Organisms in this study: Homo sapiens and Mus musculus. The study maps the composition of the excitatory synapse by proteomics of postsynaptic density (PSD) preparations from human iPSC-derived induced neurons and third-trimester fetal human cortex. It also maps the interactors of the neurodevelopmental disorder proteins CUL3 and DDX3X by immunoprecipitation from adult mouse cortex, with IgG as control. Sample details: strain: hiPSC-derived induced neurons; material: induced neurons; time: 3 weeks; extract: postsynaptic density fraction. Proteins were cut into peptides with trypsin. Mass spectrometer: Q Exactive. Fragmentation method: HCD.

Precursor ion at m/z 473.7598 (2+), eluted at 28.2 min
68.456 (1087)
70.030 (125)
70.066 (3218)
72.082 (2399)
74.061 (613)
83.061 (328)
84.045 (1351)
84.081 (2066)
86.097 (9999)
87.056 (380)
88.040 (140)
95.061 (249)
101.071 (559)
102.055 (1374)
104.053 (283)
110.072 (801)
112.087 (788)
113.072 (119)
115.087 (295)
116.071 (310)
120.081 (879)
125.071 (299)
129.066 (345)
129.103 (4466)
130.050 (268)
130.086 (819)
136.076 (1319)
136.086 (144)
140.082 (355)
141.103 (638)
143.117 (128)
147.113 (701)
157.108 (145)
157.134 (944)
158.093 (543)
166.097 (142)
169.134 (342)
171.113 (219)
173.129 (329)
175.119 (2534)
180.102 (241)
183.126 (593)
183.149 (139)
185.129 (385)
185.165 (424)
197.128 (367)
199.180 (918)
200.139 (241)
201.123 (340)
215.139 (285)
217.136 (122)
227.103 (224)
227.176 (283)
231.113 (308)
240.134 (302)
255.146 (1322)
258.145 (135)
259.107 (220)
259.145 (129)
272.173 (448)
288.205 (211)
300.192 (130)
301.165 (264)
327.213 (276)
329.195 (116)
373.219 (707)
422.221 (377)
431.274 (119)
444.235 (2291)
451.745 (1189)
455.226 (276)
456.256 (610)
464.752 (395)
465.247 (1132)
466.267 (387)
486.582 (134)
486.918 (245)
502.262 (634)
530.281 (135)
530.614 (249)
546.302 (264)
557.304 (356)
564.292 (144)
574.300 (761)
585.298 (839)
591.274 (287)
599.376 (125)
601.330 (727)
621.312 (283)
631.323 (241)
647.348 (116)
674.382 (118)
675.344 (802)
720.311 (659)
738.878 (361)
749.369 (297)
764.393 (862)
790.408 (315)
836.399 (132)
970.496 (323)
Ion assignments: 175.119 -> y1 +R; 272.173 -> y2 +P; 373.219 -> y3 +T; 502.262 -> y4 +E; 601.330 -> y5 +V; 301.165 -> y5++; 764.393 -> y6 +Y; 183.126 -> b1 +(+26)-R; 574.300 -> b4 +YVE; 675.344 -> b5 +T; 157.108 -> y1-H2O; 158.093 -> y1-NH3; 255.146 -> y2-NH3; 546.302 -> a4; 647.348 -> a5; 464.752 -> precursor-H2O++; 465.247 -> precursor-NH3++; 70.066 -> imm(P); 72.082 -> imm(V); 74.061 -> imm(T); 84.045 -> imm(E-H2O); 102.055 -> imm(E); 112.087 -> imm(R-NH3); 136.076 -> imm(Y)
Likeliest peptide: (+26)-RYVETPR (prob. 0.85)
Bonds covered: 6 of 6
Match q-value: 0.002
Measured neutral mass: 945.505 Da